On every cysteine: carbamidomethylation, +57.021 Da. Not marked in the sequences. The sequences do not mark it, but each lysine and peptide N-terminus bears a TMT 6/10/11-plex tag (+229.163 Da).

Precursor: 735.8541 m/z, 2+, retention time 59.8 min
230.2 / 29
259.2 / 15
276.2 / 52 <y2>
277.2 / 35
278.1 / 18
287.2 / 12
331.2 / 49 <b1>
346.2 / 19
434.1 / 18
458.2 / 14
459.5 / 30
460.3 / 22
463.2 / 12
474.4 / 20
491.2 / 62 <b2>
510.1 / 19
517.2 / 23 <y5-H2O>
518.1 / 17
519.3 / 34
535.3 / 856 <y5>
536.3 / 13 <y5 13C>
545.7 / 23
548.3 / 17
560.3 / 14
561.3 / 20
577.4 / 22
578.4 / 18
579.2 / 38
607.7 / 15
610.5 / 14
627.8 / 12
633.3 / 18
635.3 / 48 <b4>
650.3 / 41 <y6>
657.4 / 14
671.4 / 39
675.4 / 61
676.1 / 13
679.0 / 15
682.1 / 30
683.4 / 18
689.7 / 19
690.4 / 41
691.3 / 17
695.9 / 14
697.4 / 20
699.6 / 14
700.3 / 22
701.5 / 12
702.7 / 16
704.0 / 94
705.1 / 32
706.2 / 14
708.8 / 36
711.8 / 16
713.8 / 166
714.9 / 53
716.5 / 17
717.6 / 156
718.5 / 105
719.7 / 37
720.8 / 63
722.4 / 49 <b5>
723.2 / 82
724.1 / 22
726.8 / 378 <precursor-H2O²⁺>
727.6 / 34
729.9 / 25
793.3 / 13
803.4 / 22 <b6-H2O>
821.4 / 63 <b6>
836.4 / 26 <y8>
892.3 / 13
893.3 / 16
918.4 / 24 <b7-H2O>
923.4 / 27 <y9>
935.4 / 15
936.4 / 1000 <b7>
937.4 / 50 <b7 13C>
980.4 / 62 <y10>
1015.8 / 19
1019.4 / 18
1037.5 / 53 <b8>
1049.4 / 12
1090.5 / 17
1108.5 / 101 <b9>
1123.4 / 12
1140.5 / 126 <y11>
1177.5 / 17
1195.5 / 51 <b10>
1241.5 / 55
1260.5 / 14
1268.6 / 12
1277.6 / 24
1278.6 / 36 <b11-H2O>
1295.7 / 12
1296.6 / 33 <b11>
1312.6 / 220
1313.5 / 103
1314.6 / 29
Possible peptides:
1) TCGSSVDTASTR [secure]
Monoisotopic mass: 1469.6983 Da
Explained intensity: 57%
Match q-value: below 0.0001
Protein: Pantetheinase (Vnn1, F7FPD6)
Residues: 411-422
Taxon: Rattus norvegicus
Observed mass: 1469.694 Da
Residues whose order the peaks leave open: none

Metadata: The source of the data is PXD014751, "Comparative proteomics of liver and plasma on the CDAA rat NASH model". The sample analysed here came from Rattus norvegicus. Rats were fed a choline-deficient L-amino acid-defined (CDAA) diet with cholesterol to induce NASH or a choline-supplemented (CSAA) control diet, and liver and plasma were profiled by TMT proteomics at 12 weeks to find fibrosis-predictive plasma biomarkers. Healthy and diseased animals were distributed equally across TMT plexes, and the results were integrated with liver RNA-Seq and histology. The sample: strain: Han Wistar (RjHan:WI); time: 12 weeks on diet; diet: CDAA and CSAA animals mixed in one TMT plex. Proteolysis was carried out with trypsin. Instrument and fragmentation method: Orbitrap Fusion Lumos, CID. MS2 resolution: low (0.5 m/z tolerance).